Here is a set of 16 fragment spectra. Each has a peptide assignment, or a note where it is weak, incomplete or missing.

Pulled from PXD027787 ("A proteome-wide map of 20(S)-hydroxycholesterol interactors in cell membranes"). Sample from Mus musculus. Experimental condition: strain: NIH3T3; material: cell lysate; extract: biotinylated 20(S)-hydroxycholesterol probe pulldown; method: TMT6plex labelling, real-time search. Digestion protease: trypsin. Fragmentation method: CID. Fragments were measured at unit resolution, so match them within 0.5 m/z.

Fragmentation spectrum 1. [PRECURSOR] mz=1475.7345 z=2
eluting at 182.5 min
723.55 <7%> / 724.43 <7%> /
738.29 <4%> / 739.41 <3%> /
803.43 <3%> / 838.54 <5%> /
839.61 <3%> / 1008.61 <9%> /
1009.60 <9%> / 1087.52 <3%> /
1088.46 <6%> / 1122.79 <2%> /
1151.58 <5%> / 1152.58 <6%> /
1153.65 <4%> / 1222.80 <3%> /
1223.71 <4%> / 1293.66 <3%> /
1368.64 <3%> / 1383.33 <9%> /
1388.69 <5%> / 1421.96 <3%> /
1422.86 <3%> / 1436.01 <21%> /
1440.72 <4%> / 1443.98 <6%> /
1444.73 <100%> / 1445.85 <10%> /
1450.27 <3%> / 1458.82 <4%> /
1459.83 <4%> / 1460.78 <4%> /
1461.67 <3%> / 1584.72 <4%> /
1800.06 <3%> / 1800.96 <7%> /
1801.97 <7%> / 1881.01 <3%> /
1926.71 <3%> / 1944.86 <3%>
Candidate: [+229.1629]-FM[+15.9949]YDSFDNTYQATIGIDFLSK[+229.1629] (confidence 90%)
Chemical formula: C130[13C]8H202N26[15N]2O41S; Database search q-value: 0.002
Ions assigned: y4 723.55; y5 838.54; y5 M+1 839.61; y7 1008.61; b7 1151.58; y9 1222.80; y11 1421.96; y11 M+1 1422.86; y14 1800.06

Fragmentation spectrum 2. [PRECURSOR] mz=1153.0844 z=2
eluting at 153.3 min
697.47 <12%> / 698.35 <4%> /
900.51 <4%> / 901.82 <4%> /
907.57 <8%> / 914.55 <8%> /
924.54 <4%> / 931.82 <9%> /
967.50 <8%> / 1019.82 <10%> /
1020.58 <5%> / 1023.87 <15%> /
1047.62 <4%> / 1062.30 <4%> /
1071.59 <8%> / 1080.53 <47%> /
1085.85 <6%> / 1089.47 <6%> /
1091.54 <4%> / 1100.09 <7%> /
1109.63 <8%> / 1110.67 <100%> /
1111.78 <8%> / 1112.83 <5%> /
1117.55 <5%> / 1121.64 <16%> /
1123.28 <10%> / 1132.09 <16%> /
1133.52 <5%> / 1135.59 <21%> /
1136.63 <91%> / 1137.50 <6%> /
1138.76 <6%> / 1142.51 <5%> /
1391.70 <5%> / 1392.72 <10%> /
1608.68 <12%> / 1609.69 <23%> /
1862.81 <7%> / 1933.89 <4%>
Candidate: [+229.1629]-FTTPIEETGGEGC[+57.0215]PGVALIQ (confidence 60%)
Ions assigned: y7 697.47; y7 M+1 698.35; b6-H2O 900.51; y9 914.55; b7 1047.62; b11 1391.70; b13 1608.68

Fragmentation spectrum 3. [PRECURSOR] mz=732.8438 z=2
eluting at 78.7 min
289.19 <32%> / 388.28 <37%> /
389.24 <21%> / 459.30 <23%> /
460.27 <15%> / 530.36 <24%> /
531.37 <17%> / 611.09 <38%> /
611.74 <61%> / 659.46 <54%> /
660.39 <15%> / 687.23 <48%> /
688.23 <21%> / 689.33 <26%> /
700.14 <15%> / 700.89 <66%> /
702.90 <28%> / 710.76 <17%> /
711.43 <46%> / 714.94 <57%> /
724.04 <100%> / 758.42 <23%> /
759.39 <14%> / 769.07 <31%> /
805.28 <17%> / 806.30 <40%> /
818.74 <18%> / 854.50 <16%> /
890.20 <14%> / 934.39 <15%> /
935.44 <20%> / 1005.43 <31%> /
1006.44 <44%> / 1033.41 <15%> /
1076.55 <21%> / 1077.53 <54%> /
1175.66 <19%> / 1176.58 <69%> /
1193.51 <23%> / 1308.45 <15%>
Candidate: [+42.0106]-MNTSEISALWDR (confidence 90%)
Chemical formula: C62H97N17O22S; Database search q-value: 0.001; Organism: Mus musculus
Ions assigned: b4-NH3 or y3-NH3 459.30; b6-H2O 700.14; precursor-H2O++ 724.04; b7 805.28; y9 1076.55; b10 1175.66

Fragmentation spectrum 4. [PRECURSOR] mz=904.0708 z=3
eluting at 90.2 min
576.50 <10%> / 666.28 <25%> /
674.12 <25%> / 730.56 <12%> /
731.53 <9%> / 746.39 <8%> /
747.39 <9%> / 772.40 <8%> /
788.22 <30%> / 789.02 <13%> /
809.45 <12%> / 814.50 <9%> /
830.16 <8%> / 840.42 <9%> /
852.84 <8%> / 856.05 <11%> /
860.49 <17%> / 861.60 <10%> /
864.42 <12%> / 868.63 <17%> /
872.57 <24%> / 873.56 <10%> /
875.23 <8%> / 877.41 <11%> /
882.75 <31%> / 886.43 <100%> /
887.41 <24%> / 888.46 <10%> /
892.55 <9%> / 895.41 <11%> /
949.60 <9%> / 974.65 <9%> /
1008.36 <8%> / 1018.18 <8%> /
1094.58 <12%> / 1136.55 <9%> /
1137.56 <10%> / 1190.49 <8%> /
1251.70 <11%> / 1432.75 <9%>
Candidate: [+229.1629]-DWESPYSHDLDTSANSVGNAC[+57.0215]R (confidence 90%)
Chemical formula: C110[13C]4H169N32[15N]O42S; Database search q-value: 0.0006
Ions assigned: b9++ or y13-H2O++ 674.12; b10++ 730.56; y7-NH3 746.39; b4 747.39; b11++ 788.22; y16++ 852.84; y8-NH3 860.49; y8-NH3 M+1 861.60; y8 877.41; b15++ 974.65; b16++ 1018.18; b7 1094.58; y11 1136.55; y12 1251.70

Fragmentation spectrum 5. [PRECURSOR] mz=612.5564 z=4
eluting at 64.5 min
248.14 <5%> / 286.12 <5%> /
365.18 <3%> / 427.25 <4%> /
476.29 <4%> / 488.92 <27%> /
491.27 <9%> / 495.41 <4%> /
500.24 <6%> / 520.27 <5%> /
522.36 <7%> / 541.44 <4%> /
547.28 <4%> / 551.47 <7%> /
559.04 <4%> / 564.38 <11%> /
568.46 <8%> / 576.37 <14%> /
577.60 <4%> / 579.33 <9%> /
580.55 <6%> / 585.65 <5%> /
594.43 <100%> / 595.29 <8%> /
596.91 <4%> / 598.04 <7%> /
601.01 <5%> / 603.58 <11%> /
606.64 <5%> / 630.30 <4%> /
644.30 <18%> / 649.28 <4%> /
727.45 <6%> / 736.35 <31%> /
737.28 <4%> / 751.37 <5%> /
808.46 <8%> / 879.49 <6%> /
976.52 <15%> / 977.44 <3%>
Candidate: [+229.1629]-RLEDQGAQC[+57.0215]PSPAGGGDPLHR (confidence 90%)
Chemical formula: C98[13C]4H164N33[15N]O34S; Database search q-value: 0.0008; Organism: Mus musculus
Ions assigned: y10++ 488.92; b7-H2O++ 491.27; y4 522.36; b8++ 564.38; b9++ or y19-H2O+++ 644.30; b11++ 736.35; y7 751.37; y8 808.46; y9 879.49; y10 976.52; y10 M+1 977.44

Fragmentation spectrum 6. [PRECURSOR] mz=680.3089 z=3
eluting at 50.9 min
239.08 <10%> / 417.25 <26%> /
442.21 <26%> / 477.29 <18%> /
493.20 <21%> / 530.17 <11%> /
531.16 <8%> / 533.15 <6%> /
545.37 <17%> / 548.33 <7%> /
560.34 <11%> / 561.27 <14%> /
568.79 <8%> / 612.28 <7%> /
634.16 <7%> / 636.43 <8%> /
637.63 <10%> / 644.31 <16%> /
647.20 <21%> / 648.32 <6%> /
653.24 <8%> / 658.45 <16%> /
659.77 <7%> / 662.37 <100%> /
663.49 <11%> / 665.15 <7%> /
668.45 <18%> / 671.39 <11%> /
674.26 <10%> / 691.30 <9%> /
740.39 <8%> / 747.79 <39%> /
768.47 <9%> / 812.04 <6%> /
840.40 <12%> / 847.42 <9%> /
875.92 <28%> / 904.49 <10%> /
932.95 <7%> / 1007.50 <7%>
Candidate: [+229.1629]-QEEC[+57.0215]AC[+57.0215]ESSALQGAGGR (confidence 90%)
Chemical formula: C76[13C]4H132N25[15N]O32S2; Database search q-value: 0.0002; Organism: Mus musculus
Ions assigned: y5 417.25; y6 545.37; b8++ 612.28; y7 658.45; b10++ 691.30; b11++ 747.79; b12++ 812.04; b13++ 840.40; b5 847.42; b14++ 875.92; b15++ 904.49; b16++ 932.95; b6 1007.50

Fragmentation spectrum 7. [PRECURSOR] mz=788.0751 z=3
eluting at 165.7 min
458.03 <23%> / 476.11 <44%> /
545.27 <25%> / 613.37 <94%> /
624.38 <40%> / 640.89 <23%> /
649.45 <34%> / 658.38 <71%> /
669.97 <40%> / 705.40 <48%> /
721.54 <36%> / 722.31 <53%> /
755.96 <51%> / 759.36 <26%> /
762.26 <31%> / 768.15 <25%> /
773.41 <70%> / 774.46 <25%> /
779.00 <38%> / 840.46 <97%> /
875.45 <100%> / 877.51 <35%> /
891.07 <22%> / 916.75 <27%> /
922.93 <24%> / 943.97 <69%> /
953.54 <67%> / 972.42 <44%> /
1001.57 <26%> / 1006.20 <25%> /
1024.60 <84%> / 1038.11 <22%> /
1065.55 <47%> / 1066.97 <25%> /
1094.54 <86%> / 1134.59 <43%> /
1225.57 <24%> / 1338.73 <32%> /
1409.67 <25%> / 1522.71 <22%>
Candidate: [+229.1629]-DLSLEYDC[+57.0215]LALNLHGMIR (confidence 99%)
Chemical formula: C100[13C]4H169N26[15N]O31S2; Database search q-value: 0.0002; Organism: Mus musculus
Ions assigned: b3 545.27; y5 613.37; y11++ 649.45; b4 658.38; b9++ 669.97; b10++ 705.40; a5 759.36; b11++ 762.26; y7 840.46; b13++ 875.45; b14++ 943.97; y8 953.54; b15++ 972.42; y9 1024.60; b16++ 1038.11; b7 1065.55; b17++ 1094.54; b8 1225.57; b9 1338.73; b10 1409.67; b11 1522.71

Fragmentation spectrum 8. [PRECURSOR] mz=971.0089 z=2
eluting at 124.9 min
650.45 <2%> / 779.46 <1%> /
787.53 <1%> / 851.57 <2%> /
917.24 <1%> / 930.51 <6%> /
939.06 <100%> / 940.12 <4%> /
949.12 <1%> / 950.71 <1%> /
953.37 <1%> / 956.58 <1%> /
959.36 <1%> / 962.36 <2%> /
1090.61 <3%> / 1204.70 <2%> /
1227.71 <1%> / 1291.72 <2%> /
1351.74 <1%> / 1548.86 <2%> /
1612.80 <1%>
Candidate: [+229.1629]-VNM[+15.9949]FNPTLEAQYIR (confidence 90%)
Chemical formula: C84[13C]4H138N21[15N]O25S; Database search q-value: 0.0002; Organism: Mus musculus
Ions assigned: y5 650.45; y6 779.46; b5 851.57; b6-H2O 930.51; y9 1090.61; b9 1291.72

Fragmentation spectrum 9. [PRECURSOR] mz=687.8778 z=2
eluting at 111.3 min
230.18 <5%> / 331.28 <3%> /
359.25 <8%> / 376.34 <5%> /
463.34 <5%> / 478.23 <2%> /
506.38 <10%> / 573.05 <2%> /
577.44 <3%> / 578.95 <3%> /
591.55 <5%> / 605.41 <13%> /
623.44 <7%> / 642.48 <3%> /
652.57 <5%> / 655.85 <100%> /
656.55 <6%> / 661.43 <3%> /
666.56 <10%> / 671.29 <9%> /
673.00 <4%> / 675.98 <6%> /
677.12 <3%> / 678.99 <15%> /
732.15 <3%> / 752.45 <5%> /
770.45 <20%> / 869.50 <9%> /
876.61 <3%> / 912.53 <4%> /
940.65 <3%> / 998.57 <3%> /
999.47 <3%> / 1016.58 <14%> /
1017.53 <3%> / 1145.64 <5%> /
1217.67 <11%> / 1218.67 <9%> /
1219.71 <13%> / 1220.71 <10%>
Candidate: [+229.1629]-EFVFC[+57.0215]SK[+229.1629] (confidence 99%)
Chemical formula: C58[13C]8H101N11[15N]2O16S; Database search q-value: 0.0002; Organism: Mus musculus
Ions assigned: a1 331.28; y1 376.34; y2 463.34; a2 478.23; b2 506.38; a3 577.44; b3 605.41; y3 623.44; precursor-H2O++ 678.99; y4 770.45; y5 869.50; b5 912.53; y6-H2O 998.57; y6 1016.58; y6 M+1 1017.53

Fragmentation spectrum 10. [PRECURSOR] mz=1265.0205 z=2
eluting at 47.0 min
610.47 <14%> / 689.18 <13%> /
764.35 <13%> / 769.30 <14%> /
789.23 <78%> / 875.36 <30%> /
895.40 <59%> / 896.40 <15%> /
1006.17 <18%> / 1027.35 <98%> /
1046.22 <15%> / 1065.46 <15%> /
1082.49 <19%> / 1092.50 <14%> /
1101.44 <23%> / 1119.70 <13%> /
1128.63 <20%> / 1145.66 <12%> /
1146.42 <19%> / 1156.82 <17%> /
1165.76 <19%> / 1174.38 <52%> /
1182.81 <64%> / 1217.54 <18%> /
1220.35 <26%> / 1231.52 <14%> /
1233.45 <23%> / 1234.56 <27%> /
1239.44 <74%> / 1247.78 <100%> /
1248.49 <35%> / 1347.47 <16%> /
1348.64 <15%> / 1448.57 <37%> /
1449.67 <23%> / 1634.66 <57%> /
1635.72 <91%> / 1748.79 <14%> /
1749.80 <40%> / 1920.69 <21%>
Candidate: [+229.1629]-TQDDGEDENNTWNGNSTQQM[+15.9949] (confidence 90%)
Chemical formula: C96[13C]4H150N29[15N]O45S; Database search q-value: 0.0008; Organism: Mus musculus
Ions assigned: b4 689.18; y7-NH3 764.35; b6 875.36; y8 895.40; y8 M+1 896.40; b8-H2O 1101.44; b9 1233.45; b10 1347.47; b10 M+1 1348.64; b11 1448.57; b11 M+1 1449.67; b12 1634.66; b13 1748.79

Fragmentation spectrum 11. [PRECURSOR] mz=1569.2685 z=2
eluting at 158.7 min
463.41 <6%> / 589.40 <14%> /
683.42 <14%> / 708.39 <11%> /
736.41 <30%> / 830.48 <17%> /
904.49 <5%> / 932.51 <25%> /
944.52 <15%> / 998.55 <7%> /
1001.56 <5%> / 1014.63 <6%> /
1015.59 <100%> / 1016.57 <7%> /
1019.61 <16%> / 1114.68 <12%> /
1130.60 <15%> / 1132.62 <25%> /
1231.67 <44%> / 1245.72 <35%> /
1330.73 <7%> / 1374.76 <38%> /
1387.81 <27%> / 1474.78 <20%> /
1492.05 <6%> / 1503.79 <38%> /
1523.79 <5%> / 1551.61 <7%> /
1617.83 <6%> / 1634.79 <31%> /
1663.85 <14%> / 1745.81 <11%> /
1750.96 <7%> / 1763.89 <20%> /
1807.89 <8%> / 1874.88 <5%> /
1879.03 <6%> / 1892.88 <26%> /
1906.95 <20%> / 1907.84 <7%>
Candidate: [+229.1629]-AC[+57.0215]QFPVSLLEEC[+57.0215]SGVTDANFGYSK[+229.1629] (confidence 99%)
Chemical formula: C132[13C]8H215N31[15N]2O44S2; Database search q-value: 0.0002; Organism: Mus musculus
Ions assigned: y2 463.41; b3 589.40; y4 683.42; a4 708.39; b4 736.41; y5 830.48; a6 904.49; b6 932.51; y6 944.52; y7-NH3 998.55; b7-H2O 1001.56; y7 1015.59; y7 M+1 1016.57; b7 1019.61; b8-H2O 1114.68; y8 1130.60; b8 1132.62; y9 1231.67; b9 1245.72; y10 1330.73; b10 1374.76; y11 1387.81; y12 1474.78; b11 1503.79; y13-NH3 1617.83; y13 1634.79; b12 1663.85; y14-H2O 1745.81; b13 1750.96; y14 1763.89; b14 1807.89; y15-H2O 1874.88; a15 1879.03; y15 1892.88; b15 1906.95; b15 M+1 1907.84

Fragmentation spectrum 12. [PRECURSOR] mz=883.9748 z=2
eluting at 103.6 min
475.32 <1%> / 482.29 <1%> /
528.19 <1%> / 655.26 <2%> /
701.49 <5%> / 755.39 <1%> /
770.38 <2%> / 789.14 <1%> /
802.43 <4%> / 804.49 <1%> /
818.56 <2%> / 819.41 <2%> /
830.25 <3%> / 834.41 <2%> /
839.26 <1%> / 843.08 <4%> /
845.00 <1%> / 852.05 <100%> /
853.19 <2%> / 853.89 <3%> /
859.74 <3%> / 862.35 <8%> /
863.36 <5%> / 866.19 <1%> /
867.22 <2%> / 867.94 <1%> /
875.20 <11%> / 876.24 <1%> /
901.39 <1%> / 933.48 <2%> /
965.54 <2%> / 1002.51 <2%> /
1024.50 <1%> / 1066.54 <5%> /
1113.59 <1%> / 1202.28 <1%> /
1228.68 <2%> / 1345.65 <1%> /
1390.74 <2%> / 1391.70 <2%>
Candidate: [+229.1629]-M[+15.9949]NTLEMTPEVK[+229.1629] (confidence 90%)
Chemical formula: C70[13C]8H133N15[15N]2O24S2; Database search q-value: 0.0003; Organism: Mus musculus
Ions assigned: y2 475.32; y4 701.49; y5 802.43; b5 834.41; precursor-H2O++ 875.20; b7 1066.54; b10 1391.70

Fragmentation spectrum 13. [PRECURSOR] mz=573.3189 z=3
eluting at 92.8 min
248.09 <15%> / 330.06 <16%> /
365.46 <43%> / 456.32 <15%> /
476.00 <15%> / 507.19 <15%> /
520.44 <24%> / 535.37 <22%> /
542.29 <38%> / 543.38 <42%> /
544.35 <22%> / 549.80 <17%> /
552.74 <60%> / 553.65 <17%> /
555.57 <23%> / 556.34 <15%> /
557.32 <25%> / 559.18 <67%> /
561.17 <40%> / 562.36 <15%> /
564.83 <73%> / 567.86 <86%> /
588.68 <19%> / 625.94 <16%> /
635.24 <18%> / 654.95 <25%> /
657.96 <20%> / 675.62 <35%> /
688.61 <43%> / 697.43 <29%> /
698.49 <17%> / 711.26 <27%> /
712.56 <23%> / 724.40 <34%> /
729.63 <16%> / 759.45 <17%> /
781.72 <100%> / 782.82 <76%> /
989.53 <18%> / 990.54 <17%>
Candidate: [+229.1629]-ILSPGYEATERPR (confidence 99%)
Chemical formula: C73[13C]4H125N20[15N]O23; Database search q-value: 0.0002; Organism: Mus musculus
Ions assigned: y6++ 365.46; b2 456.32; b3 543.38; y4 557.32; y10++ 588.68; y12++ 688.61; b5 697.43; b5 M+1 698.49; b7 989.53

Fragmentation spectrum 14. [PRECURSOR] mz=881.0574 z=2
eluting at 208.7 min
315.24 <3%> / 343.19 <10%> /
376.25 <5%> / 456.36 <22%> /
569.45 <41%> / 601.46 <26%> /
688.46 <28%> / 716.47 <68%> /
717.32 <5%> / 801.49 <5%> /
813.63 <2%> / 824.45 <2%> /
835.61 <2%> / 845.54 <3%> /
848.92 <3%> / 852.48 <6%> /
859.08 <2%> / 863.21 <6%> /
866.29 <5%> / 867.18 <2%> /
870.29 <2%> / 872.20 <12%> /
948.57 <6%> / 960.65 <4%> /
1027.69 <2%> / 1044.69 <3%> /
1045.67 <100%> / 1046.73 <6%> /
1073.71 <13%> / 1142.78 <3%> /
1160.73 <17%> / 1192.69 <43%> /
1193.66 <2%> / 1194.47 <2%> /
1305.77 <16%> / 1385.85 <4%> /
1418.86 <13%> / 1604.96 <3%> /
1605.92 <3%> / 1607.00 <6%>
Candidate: [+229.1629]-LLLFPFLSPQK[+229.1629] (confidence 99%)
Chemical formula: C82[13C]8H143N15[15N]2O18; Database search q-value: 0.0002; Organism: Mus musculus
Ions assigned: a1 315.24; b1 343.19; y1 376.25; b2 456.36; b3 569.45; y3 601.46; y4 688.46; b4 716.47; b4 M+1 717.32; y5 801.49; b5 813.63; precursor-H2O++ 872.20; y6 948.57; b6 960.65; y7-H2O 1027.69; y7 1045.67; y7 M+1 1046.73; b7 1073.71; b8-H2O 1142.78; b8 1160.73; y8 1192.69; y8 M+1 1193.66; y9 1305.77; b10 1385.85; y10 1418.86

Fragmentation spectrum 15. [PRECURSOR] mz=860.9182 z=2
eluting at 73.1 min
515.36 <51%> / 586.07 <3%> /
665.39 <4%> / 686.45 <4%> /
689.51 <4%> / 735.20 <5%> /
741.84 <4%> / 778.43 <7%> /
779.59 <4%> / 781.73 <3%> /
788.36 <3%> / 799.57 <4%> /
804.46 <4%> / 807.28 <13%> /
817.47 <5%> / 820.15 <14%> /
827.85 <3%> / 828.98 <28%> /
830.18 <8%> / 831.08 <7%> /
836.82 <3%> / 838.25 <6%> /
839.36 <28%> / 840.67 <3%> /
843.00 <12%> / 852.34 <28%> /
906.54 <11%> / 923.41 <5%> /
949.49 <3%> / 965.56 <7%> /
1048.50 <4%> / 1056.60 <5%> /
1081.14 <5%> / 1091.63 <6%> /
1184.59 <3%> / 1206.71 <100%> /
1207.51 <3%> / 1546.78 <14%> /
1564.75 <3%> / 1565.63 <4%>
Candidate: [+229.1629]-C[+57.0215]FQIQGQDPQDR (confidence 99%)
Chemical formula: C69[13C]4H114N21[15N]O24S; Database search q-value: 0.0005; Organism: Mus musculus
Ions assigned: y4 515.36; b3 665.39; b4 778.43; b4 M+1 779.59; b5 906.54; y9 1056.60; b7 1091.63; y10 1184.59; b8 1206.71; b11 1546.78

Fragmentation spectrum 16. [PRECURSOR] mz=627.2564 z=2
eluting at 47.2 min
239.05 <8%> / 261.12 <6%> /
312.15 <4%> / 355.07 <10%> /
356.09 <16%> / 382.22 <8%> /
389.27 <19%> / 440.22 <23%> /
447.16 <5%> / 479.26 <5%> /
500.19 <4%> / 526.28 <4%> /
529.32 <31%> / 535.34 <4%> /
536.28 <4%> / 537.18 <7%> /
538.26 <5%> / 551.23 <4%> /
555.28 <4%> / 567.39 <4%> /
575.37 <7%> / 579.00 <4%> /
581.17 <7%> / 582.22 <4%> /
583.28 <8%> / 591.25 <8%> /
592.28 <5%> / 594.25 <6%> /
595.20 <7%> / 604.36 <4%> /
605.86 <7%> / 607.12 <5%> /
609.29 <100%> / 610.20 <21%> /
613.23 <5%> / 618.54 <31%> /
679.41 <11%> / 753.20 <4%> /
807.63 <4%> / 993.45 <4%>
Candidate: [+42.0106]-AM[+15.9949]WQGAM[+15.9949]DNR (confidence 90%)
Chemical formula: C50H76N16O18S2; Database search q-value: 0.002; Organism: Mus musculus
Ions assigned: b2 261.12; b3 447.16; y4 551.23; b4 575.37; precursor-H2O++ 618.54; y6 679.41; y8 993.45